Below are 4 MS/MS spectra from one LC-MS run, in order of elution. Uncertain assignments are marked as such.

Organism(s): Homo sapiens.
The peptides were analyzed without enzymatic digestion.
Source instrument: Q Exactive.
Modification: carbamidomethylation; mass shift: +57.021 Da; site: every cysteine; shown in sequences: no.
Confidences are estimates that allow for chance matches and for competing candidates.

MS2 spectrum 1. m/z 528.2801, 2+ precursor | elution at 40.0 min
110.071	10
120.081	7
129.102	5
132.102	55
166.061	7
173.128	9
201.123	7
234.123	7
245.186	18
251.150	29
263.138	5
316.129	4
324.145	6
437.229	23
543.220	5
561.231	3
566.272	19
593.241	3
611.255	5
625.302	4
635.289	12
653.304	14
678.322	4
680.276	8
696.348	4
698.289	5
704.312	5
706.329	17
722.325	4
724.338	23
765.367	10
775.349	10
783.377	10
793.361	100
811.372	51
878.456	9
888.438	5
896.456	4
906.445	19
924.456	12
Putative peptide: IHWESASLL (confidence 0.98)
Interpreted peaks: 793.361 is b7-H2O, 132.102 is y1, 811.372 is b7, 251.150 is b2, 724.338 is b6, 437.229 is b3, 566.272 is b4, 906.445 is b8-H2O, 245.186 is y2, 706.329 is b6-H2O, 653.304 is b5, 635.289 is b5-H2O, 924.456 is b8, 783.377 is a7, 110.071 is imm H, 173.128 is int SL-CO, 201.123 is int SL, 324.145 is int HW, 316.129 is int WE, 896.456 is a8, 696.348 is a6

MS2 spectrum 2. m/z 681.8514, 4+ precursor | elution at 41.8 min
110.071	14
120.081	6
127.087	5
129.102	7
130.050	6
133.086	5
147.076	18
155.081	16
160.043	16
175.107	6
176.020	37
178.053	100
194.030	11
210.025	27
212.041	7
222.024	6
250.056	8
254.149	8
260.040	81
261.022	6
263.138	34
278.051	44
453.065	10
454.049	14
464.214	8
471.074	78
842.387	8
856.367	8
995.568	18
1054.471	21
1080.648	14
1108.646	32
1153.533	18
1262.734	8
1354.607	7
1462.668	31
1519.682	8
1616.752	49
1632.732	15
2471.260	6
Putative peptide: no peptide assigned

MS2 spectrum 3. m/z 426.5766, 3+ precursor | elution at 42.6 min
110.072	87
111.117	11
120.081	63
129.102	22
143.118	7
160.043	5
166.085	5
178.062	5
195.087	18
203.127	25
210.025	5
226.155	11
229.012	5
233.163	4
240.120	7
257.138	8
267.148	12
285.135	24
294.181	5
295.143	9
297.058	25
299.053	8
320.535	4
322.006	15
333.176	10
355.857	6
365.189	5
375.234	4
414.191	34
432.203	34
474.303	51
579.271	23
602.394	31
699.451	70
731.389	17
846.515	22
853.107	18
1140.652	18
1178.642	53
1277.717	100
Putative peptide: HFFFPKSRIV (confidence 0.98)
Interpreted peaks: 1277.717 is precursor, 110.072 is imm H, 699.451 is y6, 120.081 is imm F, 474.303 is y4, 432.203 is b3, 414.191 is b3-H2O, 602.394 is y5, 285.135 is b2, 579.271 is b4, 846.515 is y7, 1140.652 is y9, 267.148 is int FF-CO, 226.155 is int PK, 295.143 is int FF, 257.138 is a2

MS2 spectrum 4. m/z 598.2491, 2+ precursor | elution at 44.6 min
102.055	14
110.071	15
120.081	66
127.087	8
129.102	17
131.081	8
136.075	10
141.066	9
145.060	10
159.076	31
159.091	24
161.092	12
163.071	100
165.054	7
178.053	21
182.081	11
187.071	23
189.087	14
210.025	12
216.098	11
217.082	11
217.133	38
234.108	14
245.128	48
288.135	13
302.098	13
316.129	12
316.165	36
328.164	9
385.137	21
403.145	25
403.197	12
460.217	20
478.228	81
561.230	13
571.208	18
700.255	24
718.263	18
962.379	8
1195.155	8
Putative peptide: ADDTWEPFASG (confidence 0.98)
Interpreted peaks: 163.071 is y2, 478.228 is y5, 120.081 is imm F, 245.128 is int PF, 217.133 is int PF-CO, 316.165 is int PFA, 159.076 is a2, 403.145 is b4, 700.255 is b6-H2O, 159.091 is imm W, 187.071 is b2, 385.137 is b4-H2O, 460.217 is y5-H2O, 718.263 is b6, 571.208 is b5-H2O, 102.055 is imm E, 234.108 is y3, 189.087 is int DT-CO, 288.135 is int TW, 302.098 is b3, 403.197 is int PFAS, 316.129 is int WE, 216.098 is y3-H2O, 217.082 is int DT, 145.060 is y2-H2O, 962.379 is b8